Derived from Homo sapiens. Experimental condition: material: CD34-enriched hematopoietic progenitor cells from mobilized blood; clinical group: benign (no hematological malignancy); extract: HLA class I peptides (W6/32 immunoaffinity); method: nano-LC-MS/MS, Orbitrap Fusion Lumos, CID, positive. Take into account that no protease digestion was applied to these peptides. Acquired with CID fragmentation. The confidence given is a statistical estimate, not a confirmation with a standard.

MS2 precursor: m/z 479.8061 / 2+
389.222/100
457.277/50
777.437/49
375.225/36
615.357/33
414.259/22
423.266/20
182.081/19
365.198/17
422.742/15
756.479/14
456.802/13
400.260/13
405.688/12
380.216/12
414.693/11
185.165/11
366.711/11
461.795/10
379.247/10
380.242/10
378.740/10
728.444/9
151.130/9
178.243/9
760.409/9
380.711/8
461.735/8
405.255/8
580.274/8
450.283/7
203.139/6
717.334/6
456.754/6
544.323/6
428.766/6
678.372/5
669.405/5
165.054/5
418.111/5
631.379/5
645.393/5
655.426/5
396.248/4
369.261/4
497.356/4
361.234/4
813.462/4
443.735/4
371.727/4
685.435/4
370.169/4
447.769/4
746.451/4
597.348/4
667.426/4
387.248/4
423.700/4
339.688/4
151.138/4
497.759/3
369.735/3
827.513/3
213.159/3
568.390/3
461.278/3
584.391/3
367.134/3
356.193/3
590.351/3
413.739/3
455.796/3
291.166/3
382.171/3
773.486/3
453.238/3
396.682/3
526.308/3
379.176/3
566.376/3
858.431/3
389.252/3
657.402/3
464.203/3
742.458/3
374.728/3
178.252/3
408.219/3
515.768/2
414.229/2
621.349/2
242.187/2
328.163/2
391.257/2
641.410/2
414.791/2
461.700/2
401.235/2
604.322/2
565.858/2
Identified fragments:
  203.139 y2 +AL
  375.225 y4 +TA
  590.351 y6 +KS
  746.451 y7 +R
  213.159 b2 +VI
  369.261 b3 +R
  497.356 b4 +K
  584.391 b5 +S
  685.435 b6 +T
  756.479 b7 +A
  378.740 b7++
  827.513 b8 +A
  414.259 b8++
  728.444 y7-H2O
  566.376 b5-H2O
  667.426 b6-H2O
  369.735 b7-H2O++
  405.255 b8-H2O++
  185.165 a2
Rank 1: VIRKSTAAL (confident, 99%)
Mods: none
Elemental formula: C42H79N13O12
Calculated monoisotopic mass: 957.5971 Da
Error: +0.6 ppm
Bond coverage: 7 of 8
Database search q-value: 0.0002
Stretches of unproven order: V1-I2